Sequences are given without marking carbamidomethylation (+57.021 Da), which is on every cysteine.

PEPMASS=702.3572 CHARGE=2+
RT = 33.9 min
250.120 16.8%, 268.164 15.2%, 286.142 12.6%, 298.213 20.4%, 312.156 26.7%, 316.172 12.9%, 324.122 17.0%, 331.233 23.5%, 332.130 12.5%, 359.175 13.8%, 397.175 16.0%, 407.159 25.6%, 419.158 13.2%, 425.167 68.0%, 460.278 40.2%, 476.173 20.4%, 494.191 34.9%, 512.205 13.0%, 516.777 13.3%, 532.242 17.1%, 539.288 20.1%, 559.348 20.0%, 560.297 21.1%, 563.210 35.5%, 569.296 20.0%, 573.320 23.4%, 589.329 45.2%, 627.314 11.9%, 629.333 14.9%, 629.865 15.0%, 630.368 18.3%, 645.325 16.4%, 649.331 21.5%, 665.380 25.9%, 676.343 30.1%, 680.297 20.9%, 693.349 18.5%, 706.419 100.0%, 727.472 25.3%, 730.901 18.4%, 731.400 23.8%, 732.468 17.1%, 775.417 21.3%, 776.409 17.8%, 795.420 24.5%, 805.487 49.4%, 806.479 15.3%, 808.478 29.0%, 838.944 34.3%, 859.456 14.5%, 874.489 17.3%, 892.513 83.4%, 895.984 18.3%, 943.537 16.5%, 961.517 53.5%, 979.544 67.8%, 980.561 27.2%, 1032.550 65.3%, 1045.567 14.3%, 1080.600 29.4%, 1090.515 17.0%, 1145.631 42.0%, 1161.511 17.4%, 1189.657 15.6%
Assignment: (-17.03)-QDPTSSVFVELAK (confident)
PTMs: cyclisation to pyroglutamate on the N-terminus | Calculated mass: 1402.6980 Da | Mass error: +1.3 ppm | Backbone bonds with an ion: 9 of 12 | From protein: TPR domain protein (MXAN_1948, Q1DAY7) | Location: 201-213 | Neutral mass: 1402.700 Da | Residues the ladder does not order: Q1-D2, L11-K13
Peak identities: 706.419 [y6], 892.513 [y8], 425.167 [b4], 979.544 [y9], 805.487 [y7], 589.329 [y11(2+)], 460.278 [y4], 494.191 [b5-H2O], 1080.600 [y10], 407.159 [b4-H2O], 331.233 [y3], 680.297 [b7-H2O], 559.348 [y5], 693.349 [parent-H2O(2+)], 324.122 [b3], 397.175 [a4], 512.205 [b5], 286.142 [PTS internal]

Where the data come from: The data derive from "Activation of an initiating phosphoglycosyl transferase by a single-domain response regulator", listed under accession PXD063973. The biological material was derived from Myxococcus xanthus DK 1622. Sample conditions: strain: DK1622 background; material: cells. Peptides were produced with trypsin as the protease. Acquisition: HCD on Orbitrap Exploris 480.